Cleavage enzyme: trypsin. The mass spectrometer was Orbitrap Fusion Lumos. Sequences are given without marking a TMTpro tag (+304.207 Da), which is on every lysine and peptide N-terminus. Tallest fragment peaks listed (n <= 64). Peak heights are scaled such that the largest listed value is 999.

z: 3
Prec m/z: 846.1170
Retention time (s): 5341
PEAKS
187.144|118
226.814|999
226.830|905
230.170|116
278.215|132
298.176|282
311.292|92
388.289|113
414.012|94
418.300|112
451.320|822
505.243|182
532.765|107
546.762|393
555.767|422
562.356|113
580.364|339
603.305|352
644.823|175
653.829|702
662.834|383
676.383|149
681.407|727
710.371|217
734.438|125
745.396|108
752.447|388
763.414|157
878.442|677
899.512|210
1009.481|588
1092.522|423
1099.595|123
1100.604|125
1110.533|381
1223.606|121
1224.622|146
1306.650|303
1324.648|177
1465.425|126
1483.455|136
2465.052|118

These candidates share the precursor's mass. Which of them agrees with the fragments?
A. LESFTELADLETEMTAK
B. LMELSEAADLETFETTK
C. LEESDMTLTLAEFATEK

C: LEESDMTLTLAEFATEK. Per candidate, the matched b and y ions number 4 for A, 2 for B and 14 for C.

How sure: almost certain, 99%
Fragment ions:
451.320 y_1
681.407 y_3
878.442 b_5
1009.481 b_6
1092.522 b_7-H2O
752.447 y_4
1110.533 b_7
580.364 y_2
1306.650 b_9-H2O
899.512 y_5
1324.648 b_9
763.414 b_4
676.383 b_3
1100.604 y_7 13C
734.438 y_4-H2O
1099.595 y_7
1223.606 b_8
562.356 y_2-H2O
418.300 b_1
745.396 b_4-H2O